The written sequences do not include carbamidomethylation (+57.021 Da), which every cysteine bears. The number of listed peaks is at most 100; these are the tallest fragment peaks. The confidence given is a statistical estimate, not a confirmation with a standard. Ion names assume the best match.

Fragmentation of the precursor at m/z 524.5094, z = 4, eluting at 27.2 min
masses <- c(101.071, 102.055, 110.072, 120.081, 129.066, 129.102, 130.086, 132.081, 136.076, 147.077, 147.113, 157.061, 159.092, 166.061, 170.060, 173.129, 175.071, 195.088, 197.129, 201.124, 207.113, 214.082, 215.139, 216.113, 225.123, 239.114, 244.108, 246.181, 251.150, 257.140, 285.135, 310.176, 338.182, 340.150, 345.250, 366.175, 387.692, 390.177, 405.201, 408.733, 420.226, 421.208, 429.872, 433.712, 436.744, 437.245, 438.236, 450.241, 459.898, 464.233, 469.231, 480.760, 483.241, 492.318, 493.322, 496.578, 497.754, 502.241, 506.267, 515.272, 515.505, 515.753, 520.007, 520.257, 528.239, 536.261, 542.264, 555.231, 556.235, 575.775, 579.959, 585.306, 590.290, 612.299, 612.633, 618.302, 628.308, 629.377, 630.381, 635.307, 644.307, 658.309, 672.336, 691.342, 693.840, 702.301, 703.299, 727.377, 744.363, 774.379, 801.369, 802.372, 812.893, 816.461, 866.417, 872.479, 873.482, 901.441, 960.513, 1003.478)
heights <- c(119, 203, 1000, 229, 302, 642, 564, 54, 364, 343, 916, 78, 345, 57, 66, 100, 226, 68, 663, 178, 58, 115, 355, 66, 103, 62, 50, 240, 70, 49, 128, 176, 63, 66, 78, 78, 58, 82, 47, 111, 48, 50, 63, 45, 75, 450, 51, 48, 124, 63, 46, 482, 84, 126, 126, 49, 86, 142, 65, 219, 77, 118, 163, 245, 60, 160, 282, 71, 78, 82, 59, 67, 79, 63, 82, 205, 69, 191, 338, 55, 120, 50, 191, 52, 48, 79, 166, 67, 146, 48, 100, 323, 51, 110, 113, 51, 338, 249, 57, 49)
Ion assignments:
imm Q	101.071
a1	102.055
imm H	110.072
imm F	120.081
y1-H2O	129.102
y1-NH3	130.086
imm Y	136.076
y2-NH3 2+	147.077
y1	147.113
int. TV-CO	173.129
int. HG	195.088
int. TV	201.124
a2	215.139
b2-H2O	225.123
int. HT	239.114
int. LH	251.150
int. HF-CO	257.140
int. HF	285.135
y2	310.176
int. HTV	338.182
b3-H2O	340.150
int. DLH	366.175
y6 2+	405.201
y3-H2O	420.226
y3-NH3	421.208
y10 3+	429.872
y7 2+	433.712
y3	438.236
y12 3+	496.578
y8 2+	502.241
prec-H2O 4+	520.007
prec-NH3 4+	520.257
y13 3+	542.264
y9 2+	575.775
y14 3+	579.959
y4	585.306
b5-H2O	590.290
y15 3+	618.302
y10 2+	644.307
y5	672.336
b6-H2O	691.342
y11 2+	693.840
y12 2+	744.363
y13 2+	812.893
y7	866.417
y8	1003.478
Interpretation: EIDLHTVHFHGHSFQYK (prob. 99%)
Modifications: none
Calculated monoisotopic mass: 2094.0072 Da
Precursor error: +0.6 ppm
Source protein: Ceruloplasmin (CP, P00450)
Protein positions: 990-1006

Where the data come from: The biological source of the sample is Homo sapiens. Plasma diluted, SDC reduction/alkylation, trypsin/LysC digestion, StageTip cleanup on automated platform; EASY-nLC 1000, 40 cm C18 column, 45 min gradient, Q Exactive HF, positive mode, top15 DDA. Sample conditions: material: blood plasma. Fragmentation = HCD.